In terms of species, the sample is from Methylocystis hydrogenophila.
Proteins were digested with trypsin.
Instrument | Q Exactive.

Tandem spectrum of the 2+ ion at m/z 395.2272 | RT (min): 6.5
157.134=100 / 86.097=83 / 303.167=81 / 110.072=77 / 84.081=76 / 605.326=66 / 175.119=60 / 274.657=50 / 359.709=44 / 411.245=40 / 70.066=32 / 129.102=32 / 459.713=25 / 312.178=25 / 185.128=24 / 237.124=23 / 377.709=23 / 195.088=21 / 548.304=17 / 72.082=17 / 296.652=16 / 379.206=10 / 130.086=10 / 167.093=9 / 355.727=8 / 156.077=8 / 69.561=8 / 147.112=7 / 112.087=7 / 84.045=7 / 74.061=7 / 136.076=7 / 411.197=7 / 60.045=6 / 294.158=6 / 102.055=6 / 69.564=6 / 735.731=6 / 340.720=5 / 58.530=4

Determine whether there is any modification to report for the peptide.
No modifications to list.

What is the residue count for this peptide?
Residue count: 7.

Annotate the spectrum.
immonium V at 72.08, immonium L/I at 86.10, immonium H at 110.07, immonium R-NH3 at 112.09, a2 at 157.13, internal GH-CO at 167.09, y1 at 175.12, b2 at 185.13, internal GH at 195.09, y4 2+ at 274.66, internal GHV at 294.16, y5 2+ at 303.17, y2 at 312.18, y6 2+ at 359.71, b4 at 379.21, y3 at 411.25, y4 at 548.30, y5 at 605.33

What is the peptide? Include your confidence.
ALGHVHR
Chance of being right: 99%